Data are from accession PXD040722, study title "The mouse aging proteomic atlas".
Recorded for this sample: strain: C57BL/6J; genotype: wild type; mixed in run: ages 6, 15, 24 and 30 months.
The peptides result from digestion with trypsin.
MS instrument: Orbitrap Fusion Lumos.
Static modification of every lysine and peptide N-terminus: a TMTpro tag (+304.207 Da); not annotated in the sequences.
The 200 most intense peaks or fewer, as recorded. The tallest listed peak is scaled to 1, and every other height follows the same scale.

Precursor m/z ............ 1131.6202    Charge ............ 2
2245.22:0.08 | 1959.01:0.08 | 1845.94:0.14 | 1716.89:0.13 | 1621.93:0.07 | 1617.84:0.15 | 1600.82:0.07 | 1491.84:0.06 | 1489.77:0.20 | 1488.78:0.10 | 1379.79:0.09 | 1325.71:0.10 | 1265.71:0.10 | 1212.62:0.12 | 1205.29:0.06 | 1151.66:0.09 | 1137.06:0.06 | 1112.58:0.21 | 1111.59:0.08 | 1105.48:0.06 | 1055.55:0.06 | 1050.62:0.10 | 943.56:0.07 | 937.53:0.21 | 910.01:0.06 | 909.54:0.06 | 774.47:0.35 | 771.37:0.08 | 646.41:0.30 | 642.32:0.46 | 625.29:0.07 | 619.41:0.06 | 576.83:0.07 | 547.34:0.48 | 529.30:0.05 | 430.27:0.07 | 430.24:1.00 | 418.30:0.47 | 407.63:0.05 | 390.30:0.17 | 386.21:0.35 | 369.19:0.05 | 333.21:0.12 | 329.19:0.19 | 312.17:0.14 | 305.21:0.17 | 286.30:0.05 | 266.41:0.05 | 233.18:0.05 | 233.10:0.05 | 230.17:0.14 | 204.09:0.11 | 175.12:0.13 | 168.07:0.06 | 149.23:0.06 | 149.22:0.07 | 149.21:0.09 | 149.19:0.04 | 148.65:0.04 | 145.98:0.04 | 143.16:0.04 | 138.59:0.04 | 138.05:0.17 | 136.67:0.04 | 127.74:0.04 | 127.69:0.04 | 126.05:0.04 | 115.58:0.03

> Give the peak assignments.
175.12 is y1; 305.21 is intact tag; 312.17 is y3-NH3; 329.19 is y3; 390.30 is a1; 418.30 is b1; 430.24 is y4; 547.34 is b2; 625.29 is y6-NH3; 642.32 is y6; 646.41 is b3; 771.37 is y7; 774.47 is b4; 909.54 is a5; 937.53 is b5; 1050.62 is b6; 1151.66 is b7; 1212.62 is y12; 1265.71 is b9; 1325.71 is y13; 1488.78 is y14

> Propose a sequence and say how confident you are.
LEVQYLTGGLIEPDTPGR, probability 0.99

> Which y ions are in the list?
y1, y3, y4, y6, y7, y12, y13 and y14.

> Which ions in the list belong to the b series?
b1, b2, b3, b4, b5, b6, b7 and b9.